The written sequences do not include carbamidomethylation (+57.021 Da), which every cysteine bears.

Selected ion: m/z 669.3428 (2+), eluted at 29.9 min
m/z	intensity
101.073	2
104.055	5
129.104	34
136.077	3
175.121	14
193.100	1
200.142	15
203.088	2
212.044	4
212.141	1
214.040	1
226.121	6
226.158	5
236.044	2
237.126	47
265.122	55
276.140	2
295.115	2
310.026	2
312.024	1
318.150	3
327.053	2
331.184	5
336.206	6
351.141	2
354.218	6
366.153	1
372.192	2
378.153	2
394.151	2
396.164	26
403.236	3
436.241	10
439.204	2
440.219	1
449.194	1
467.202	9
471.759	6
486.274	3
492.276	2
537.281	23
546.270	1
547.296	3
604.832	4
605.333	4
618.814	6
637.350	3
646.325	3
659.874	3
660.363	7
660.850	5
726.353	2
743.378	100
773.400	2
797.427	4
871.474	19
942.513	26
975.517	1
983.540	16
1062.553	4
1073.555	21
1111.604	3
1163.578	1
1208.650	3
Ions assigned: 175.121: y1 +R, 403.236: y3 +VE, 646.325: y5 +NE, 743.378: y6 +P, 372.192: y6²⁺, 871.474: y7 +K, 436.241: y7²⁺, 942.513: y8 +A, 471.759: y8²⁺, 1073.555: y9 +M, 537.281: y9²⁺, 618.814: y10²⁺ +Y, 265.122: b2 +TY, 396.164: b3 +M, 467.202: b4 +A, 726.353: y6-NH3, 378.153: b3-H2O, 449.194: b4-H2O, 237.126: a2, 439.204: a4, 200.142: internal AK, 203.088: internal MA, 226.158: internal KP, 295.115: internal YM, 331.184: internal MAK, 366.153: internal YMA, 440.219: internal PNEV, 104.055: immonium M, 136.077: immonium Y
Top hit: TYMAKPNEVER (99%)
PTMs: none
Formula: C57H92N16O19S
Theoretical neutral mass: 1336.6445 Da
Precursor mass error: +19.8 ppm
Matched intensity: 74%
Taxon: Carnobacterium maltaromaticum

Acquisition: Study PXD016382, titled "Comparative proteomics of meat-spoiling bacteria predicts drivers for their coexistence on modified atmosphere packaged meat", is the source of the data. Conditions of this sample: material: bacterial cells; medium: meat simulation medium; time: exponential growth phase. Enzyme: trypsin. Instrument used: Q Exactive HF-X. Fragmentation used: HCD.